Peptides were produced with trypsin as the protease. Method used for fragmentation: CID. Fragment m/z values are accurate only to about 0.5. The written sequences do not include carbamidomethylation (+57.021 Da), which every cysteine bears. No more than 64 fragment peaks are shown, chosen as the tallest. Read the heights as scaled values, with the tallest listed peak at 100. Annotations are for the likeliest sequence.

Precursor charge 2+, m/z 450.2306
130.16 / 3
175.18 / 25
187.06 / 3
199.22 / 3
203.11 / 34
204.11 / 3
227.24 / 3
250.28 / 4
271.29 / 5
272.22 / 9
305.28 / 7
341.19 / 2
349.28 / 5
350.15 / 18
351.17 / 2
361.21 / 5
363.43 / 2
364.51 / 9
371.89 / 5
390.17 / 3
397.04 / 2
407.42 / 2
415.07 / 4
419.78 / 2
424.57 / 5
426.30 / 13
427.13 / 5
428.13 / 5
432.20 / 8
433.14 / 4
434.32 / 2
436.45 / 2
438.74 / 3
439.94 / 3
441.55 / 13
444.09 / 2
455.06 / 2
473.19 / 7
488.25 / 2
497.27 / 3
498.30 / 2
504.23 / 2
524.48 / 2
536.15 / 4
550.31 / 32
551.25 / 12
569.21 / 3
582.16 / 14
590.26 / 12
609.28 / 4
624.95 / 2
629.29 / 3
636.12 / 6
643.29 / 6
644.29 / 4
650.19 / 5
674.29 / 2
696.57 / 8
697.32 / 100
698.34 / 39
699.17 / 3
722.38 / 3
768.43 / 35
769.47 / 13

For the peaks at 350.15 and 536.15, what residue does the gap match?
They sit 186.00 apart, and that matches tryptophan (W) (residue mass 186.08).

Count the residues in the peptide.
The peptide has 7 residues.

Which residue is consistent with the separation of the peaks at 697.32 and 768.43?
Gap of 71.11 observed, consistent with residue mass 71.04 for alanine (A).

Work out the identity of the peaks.
y(2)	250.28
y(4)	550.31
y(5)	697.32
y(6)	768.43
b(2)	203.11
b(3)	350.15
b(4)	536.15
b(5)	650.19
a(2)	175.18
prec-H2O++	441.55
b(3) isotope	351.17
y(4) isotope	551.25
y(5) isotope	698.34
y(6) isotope	769.47

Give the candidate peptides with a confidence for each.
  MAFWNPK(+6) - 0.98